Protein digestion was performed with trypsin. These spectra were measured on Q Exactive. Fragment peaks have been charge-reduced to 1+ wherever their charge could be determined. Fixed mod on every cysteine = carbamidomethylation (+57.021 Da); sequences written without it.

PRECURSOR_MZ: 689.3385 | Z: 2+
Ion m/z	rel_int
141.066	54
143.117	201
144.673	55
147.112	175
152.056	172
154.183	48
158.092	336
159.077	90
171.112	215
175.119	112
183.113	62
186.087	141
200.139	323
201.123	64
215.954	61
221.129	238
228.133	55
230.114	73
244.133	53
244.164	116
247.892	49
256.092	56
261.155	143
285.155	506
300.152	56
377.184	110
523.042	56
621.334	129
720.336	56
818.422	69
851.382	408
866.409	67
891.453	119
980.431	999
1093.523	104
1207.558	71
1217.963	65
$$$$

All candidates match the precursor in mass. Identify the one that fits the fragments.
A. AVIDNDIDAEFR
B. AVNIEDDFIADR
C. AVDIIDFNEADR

Best fit: B

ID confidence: firm
Explained peaks:
980.431,y8
285.155,b3
851.382,y7
158.092,y1-NH3
200.139,int(NI-CO)
171.112,b2
143.117,a2
621.334,y5
175.119,y1
1093.523,y9
1207.558,y10
228.133,int(NI)